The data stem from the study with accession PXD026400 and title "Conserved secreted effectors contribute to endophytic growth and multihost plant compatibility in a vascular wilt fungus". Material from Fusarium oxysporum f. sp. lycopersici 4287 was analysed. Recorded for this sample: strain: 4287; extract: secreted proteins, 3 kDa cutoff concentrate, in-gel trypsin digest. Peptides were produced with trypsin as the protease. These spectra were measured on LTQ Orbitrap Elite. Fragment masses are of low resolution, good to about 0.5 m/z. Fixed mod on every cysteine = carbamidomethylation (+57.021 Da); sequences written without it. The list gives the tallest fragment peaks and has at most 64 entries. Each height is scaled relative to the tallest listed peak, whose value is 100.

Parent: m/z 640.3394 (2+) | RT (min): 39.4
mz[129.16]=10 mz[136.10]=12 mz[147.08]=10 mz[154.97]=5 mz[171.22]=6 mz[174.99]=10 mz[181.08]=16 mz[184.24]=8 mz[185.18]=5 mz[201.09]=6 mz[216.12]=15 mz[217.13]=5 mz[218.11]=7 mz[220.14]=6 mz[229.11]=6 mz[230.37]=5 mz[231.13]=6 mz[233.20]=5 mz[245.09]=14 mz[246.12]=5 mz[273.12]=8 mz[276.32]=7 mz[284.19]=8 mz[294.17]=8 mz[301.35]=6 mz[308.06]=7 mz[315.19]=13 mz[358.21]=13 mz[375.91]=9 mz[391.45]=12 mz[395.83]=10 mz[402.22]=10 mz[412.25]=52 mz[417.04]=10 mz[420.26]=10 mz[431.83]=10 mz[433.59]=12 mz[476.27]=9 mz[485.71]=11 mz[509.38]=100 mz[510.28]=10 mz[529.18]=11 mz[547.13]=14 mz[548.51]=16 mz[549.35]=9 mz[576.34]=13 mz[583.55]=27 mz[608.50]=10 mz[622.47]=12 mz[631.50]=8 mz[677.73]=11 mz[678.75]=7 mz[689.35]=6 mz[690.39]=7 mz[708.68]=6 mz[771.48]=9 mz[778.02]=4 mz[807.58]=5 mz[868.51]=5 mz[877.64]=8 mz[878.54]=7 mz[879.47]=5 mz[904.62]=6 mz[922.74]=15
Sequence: M(ox)PLDGQLPPPAK (confidence 0.99)
Elemental formula: C57H94N14O17S
Calculated mass: 1278.6642 Da
Precursor error: +0.0 ppm
Bonds covered: 10 of 11
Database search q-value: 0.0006
Precursor neutral mass: 1278.664 Da
Ion assignments:
y1-H2O: 129.16
y1: 147.08
y2-NH3: 201.09
y2: 218.11
b2: 245.09
y3: 315.19
b3: 358.21
y7²⁺: 375.91
y4: 412.25
y5: 509.38
y5+i: 510.28
y6: 622.47
prec-H2O²⁺: 631.50
b7: 771.48
y8: 807.58
b8: 868.51
y9-H2O: 904.62